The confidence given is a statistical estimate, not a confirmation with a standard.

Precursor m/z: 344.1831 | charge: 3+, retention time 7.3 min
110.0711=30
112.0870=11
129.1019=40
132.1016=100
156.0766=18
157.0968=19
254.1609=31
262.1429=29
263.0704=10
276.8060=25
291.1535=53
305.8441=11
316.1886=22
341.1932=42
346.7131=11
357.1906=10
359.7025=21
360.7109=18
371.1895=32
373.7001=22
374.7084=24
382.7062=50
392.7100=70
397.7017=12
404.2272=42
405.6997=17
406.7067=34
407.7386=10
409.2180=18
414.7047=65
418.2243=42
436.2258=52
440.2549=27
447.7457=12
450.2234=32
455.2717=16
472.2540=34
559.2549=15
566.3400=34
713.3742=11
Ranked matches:
  SPRPKM(+15.99)DAI: near certain
Mods: oxidation on M6
Bonds covered: 6 of 8
Source protein: Heterochromatin protein 1-binding protein 3 (HP1BP3, Q5SSJ5)
Protein positions: 156-164
Observed mass: 1029.527 Da
Order not fixed by the main ion series: P2-R3, P4-K5
Peak labels: 132.1016 (y1 +I); 472.2540 (y8^2); 341.1932 (b3 +SPR); 566.3400 (b5 +PK); 713.3742 (b6 +M(+15.99)); 357.1906 (b6^2); 414.7047 (b7^2 +D); 450.2234 (b8^2 +A); 440.2549 (y8-CH4SO^2); 405.6997 (b7-H2O^2); 157.0968 (a2); 559.2549 (internal-PKM(+15.99)DA); 112.0870 (R-NH3 immonium)

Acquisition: Taxon: Homo sapiens. Recorded for this sample: strain: LP-1; material: cell line MHC class I immunopeptides; extract: sequential acetonitrile elution (mix). The peptides were not produced by a protease digestion step. The fragmentation method was HCD, and the measurements were made on Q Exactive.